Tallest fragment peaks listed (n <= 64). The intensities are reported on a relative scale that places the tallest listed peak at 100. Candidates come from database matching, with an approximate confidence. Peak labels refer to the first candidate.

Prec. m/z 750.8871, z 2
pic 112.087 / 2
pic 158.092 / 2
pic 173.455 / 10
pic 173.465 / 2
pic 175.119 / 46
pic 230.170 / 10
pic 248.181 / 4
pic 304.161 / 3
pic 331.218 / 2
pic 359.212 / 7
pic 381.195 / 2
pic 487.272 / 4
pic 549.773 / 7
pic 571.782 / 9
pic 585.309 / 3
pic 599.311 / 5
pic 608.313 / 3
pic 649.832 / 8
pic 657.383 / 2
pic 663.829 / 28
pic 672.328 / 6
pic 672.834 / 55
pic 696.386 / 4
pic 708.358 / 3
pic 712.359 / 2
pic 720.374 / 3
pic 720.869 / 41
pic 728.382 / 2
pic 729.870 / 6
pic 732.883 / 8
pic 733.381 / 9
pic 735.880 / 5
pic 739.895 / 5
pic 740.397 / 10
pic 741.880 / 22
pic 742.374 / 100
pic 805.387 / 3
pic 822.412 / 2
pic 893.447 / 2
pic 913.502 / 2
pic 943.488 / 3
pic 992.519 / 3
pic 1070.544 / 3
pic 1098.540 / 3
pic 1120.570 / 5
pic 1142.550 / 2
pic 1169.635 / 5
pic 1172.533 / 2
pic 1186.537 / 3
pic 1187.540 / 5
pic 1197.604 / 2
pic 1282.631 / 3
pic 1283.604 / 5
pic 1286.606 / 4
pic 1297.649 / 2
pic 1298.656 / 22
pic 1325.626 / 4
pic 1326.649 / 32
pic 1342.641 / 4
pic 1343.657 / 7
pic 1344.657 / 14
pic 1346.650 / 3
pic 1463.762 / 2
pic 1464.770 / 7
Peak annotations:
112.087 imm R-17
158.092 y1-17
175.119 y1
230.170 tag ion
304.161 y2
381.195 b1
608.313 b3
708.358 y6
741.880 parent-18^2
742.374 parent-17^2
805.387 y7-17
822.412 y7
893.447 y8
992.519 y9
1070.544 a8
1098.540 b8
1120.570 y10
1197.604 b9
1298.656 a10
1326.649 b10
Peptide matches: {"(+229.16)-EQVANSAFVER with a sodium ion in place of a proton (+21.982 Da) (unlocalised)": "90%"}
Neutral mass: 1499.760 Da

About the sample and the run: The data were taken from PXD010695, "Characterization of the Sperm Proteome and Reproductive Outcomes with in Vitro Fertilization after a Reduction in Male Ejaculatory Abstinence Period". The sample under study is from Homo sapiens. Sample details: material: sperm from semen; clinical group: normal. Digest: trypsin. The spectra come from Orbitrap Fusion, and fragmentation was by HCD.